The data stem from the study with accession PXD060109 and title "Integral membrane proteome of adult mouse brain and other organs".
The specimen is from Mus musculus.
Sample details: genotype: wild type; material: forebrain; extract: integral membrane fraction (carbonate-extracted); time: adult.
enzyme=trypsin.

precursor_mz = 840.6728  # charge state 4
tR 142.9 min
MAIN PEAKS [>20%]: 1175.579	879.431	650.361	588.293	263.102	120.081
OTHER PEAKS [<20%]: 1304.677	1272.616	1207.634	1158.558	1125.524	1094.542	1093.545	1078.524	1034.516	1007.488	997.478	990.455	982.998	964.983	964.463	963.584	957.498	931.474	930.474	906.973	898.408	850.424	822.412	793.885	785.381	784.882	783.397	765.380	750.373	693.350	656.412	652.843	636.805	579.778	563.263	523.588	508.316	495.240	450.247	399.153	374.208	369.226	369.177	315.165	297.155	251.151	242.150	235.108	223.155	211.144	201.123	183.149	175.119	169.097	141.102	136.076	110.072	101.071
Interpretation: HIKDASDMVQFINSILDGTVPAQGGDSIFQR
Confidence: 99%
Modified residues: none | Elemental formula: C146H231N41O48S | Theoretical neutral mass: 3358.6616 Da | Mass error: +0.2 ppm | Matched intensity: 70% | Cleavages seen: 19 of 30 | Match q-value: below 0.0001 | Source protein: Protein disulfide-isomerase TMX3 (Tmx3, Q8BXZ1) | Location: 328-358 | Taxon: Mus musculus
Peak assignments: 101.07 [imm. Q], 110.07 [imm. H], 120.08 [imm. F], 141.10 [int. PA-CO], 169.10 [int. PA], 175.12 [y1], 201.12 [int. SI], 223.16 [a2], 251.15 [b2], 297.16 [int. PAQ], 315.17 [int. KDA], 450.25 [y3], 495.24 [y9-H2O++], 563.26 [b10++], 579.78 [y11-NH3++], 588.29 [y11++], 636.81 [b11++], 650.36 [y5], 693.35 [b12++], 750.37 [b13++], 765.38 [y6], 784.88 [b14-H2O++], 785.38 [b14-NH3++], 793.89 [b14++], 822.41 [y7], 850.42 [b15++], 879.43 [y8], 898.41 [b8], 906.97 [b16++], 990.46 [y9-NH3], 997.48 [b9], 1007.49 [y9], 1034.52 [b19-H2O++], 1078.52 [y10], 1125.52 [b10], 1158.56 [y11-NH3], 1175.58 [y11], 1272.62 [b11]